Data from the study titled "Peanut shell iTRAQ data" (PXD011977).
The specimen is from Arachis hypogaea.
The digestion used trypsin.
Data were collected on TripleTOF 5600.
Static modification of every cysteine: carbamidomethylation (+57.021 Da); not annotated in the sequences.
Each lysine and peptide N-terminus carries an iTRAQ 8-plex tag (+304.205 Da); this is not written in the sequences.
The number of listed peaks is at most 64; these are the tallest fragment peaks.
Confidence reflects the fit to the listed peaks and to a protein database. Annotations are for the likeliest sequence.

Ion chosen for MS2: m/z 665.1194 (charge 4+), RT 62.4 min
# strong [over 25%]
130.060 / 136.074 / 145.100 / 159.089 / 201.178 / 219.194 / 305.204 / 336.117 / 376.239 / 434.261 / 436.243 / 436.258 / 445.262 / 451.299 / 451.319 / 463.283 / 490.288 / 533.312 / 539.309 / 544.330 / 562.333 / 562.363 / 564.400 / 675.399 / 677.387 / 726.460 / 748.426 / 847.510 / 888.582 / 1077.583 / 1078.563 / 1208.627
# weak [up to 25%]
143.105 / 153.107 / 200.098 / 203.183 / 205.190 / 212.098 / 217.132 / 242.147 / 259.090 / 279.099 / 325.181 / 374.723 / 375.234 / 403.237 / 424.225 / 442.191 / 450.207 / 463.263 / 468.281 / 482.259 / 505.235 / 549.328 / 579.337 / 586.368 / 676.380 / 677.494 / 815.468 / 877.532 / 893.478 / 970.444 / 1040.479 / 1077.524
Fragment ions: 451.319 is y1 +K | 564.400 is y2 +L | 677.494 is y3 +L | 888.582 is y5 +PN | 436.258 is b1 +M | 549.328 is b2 +I | 677.387 is b3 +Q | 748.426 is b4 +A | 847.510 is b5 +V | 336.117 is internal-GYD | 136.074 is imm Y
Best candidate: MIQAVDDMLGYDIPNLLK
Match confidence: 0.99
Intensity explained: 26%; Backbone bonds with an ion: 9 of 17; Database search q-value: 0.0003; Stretches of unproven order: D6-I13, P14-N15